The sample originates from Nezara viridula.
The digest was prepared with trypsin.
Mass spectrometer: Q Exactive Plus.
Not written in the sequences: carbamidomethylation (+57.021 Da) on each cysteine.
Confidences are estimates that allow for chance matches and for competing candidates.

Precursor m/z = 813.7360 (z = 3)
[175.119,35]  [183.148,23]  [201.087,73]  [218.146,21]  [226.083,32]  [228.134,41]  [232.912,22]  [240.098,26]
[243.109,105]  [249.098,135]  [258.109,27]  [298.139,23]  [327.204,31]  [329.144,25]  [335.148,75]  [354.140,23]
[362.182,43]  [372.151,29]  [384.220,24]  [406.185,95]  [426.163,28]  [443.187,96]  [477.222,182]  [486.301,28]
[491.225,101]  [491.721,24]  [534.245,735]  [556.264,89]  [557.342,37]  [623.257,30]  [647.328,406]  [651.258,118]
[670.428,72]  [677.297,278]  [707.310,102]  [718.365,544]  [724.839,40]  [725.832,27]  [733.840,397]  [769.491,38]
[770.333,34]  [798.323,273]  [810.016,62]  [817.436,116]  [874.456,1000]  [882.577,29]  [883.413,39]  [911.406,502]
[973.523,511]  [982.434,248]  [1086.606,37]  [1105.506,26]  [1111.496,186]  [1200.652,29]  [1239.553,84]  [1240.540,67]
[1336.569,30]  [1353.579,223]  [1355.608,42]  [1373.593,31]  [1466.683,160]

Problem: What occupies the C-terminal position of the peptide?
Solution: R, arginine.

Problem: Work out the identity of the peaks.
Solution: 874.456 is y9 | 534.245 is y5 | 718.365 is y7 | 973.523 is y10 | 911.406 is b7 | 647.328 is y6 | 733.840 is b12^2 | 677.297 is b11^2 | 798.323 is b6 | 982.434 is b8 | 1353.579 is b11 | 1111.496 is b9 | 477.222 is y4 | 1466.683 is b12 | 249.098 is b2 | 651.258 is b5 | 817.436 is y8 | 243.109 is internal-QN | 491.225 is b4 | 443.187 is internal-AEQN | 406.185 is y3 | 1239.553 is b10 | 335.148 is y2 | 201.087 is internal-AE | 362.182 is b3 | 228.134 is internal-NL | 724.839 is b12-18^2 | 883.413 is a7 | 1086.606 is y11 | 175.119 is y1 | 770.333 is a6 | 327.204 is internal-NLV | 1336.569 is b11-17 | 623.257 is a5 | 1200.652 is y12 | 372.151 is internal-EQN | 258.109 is internal-EQ | 240.098 is internal-EQ-18 | 329.144 is internal-AEQ | 384.220 is internal-NLVG | 491.721 is b8^2 | 354.140 is internal-EQN-18

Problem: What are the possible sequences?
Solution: (pyro)-QHIECFIAEQNLVGVAIGAACR
Chance of being right: 99%
Other contenders: none
Likely co-fragmented peptide: GYNHASDASLNDISILVLATPIR [z=3] - 486.301 is y4 | 557.342 is y5 | 670.428 is y6 | 769.491 is y7 | 882.577 is y8